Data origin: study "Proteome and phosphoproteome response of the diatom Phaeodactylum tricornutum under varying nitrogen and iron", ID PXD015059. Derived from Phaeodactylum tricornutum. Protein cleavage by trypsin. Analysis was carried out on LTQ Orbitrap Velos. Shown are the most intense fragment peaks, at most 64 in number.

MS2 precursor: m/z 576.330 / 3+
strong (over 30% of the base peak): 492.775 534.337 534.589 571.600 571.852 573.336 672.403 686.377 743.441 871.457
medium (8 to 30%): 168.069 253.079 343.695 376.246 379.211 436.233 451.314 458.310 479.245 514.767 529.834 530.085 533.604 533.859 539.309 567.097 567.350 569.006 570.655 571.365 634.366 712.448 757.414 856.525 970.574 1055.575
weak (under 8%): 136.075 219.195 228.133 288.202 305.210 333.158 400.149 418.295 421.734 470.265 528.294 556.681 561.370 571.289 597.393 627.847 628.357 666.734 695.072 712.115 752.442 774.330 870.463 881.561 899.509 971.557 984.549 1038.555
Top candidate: [iTRAQ8plex]-AYFANLAVDAVLR (prob. 99%)
Formula: C73[13C]7H127N20[15N]O21 | Monoisotopic mass: 1725.9721 Da | Explained intensity: 37% | Source protein: CCT-beta (PTTT1_LOCUS20717, A0A8J9S5J9) | Species: Phaeodactylum tricornutum | Precursor neutral mass: 1725.968 Da | Residues whose order the peaks leave open: A10-V11, L12-R13
Assigned peaks: 136.075 -> Imm-Y | 288.202 -> y2 | 305.210 -> tag ion | 376.246 -> b1 | 458.310 -> y4 | 539.309 -> b2 | 570.655 -> precursor-NH3+++ | 573.336 -> y5 | 672.403 -> y6 | 686.377 -> b3 | 743.441 -> y7 | 757.414 -> b4 | 856.525 -> y8 | 871.457 -> b5 | 970.574 -> y9 | 984.549 -> b6 | 1038.555 -> b7-NH3 | 1055.575 -> b7